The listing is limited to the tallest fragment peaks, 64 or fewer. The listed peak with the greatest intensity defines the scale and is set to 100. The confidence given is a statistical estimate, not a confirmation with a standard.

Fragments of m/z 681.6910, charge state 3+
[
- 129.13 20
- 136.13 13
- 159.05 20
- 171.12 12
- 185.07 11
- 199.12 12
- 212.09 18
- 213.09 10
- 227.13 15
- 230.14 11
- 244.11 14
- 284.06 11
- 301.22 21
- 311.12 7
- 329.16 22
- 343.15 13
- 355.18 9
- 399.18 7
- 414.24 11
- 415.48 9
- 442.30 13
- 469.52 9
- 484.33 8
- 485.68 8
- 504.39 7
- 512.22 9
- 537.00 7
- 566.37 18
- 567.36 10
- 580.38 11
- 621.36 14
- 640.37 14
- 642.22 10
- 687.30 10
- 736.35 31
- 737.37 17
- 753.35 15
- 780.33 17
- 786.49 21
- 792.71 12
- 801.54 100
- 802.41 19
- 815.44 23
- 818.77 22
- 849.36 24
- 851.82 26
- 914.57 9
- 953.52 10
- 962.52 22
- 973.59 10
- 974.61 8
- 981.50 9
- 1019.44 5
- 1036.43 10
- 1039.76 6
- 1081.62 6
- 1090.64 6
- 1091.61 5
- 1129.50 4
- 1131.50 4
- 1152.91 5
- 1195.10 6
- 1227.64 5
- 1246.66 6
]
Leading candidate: ASAVLPPTCIQLLDSSNWK - very strong, 99%
Modified residues: none
Chemical formula: C91H147N23O28S
Theoretical neutral mass: 2042.0507 Da
Matched intensity: 41%
Protein match: Cytoskeleton-associated protein 5 (Ckap5, A2AGT5)
Residues: 596-614
Species: Mus musculus
Precursor neutral mass: 2042.051 Da
Fragment annotation: 129.13 -> y1-H2O, 212.09 -> b3-H2O, 230.14 -> b3, 301.22 -> a4, 329.16 -> b4, 414.24 -> a5, 442.30 -> b5, 537.00 -> y9-H2O++, 621.36 -> y5, 736.35 -> y6, 753.35 -> y13++, 801.54 -> y14++, 849.36 -> y7, 953.52 -> b10, 962.52 -> y8, 1081.62 -> b11, 1090.64 -> y9, 1091.61 -> y9 iso1

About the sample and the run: Sample from Mus musculus. Conditions of this sample: strain: TX1072 female embryonic stem cell line or derived clone; material: embryonic stem cell nuclear extract; extract: anti-FLAG immunoprecipitation, on-bead digest. Proteins were digested with trypsin. Peptides were fragmented with HCD and the spectra were recorded on Orbitrap Fusion. Fragment m/z values are accurate only to about 0.5.